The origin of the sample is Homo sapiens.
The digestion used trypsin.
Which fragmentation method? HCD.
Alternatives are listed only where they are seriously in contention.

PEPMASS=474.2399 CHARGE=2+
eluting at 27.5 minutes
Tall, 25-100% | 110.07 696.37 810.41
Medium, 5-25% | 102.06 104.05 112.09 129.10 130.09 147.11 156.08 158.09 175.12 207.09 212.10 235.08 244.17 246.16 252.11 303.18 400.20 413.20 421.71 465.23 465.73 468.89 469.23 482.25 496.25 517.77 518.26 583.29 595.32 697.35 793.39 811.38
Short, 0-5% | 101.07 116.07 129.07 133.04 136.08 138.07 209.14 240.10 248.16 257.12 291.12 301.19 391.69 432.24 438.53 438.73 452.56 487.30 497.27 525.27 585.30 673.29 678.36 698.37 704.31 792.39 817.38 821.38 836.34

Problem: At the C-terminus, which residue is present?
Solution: R = arginine.

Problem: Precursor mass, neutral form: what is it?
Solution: Result 946.465 Da; calc: (m/z − 1.00728) × 2.

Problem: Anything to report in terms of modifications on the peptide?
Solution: Modifications to report: none.

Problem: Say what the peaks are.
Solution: 175.12 y1 +R, 496.25 y4 +TYG, 595.32 y5 +V, 696.37 y6 +T, 810.41 y7 +N, 252.11 b2 +HN, 158.09 y1-NH3, 678.36 y6-H2O, 792.39 y7-H2O, 793.39 y7-NH3, 235.08 b2-NH3, 465.23 precursor-H2O^2, 465.73 precursor-NH3^2, 110.07 imm. H, 112.09 imm. R-NH3, 136.08 imm. Y

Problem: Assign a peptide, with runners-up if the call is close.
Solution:
* HNTVTYGR (confidence 0.99)

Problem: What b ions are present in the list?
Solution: b2.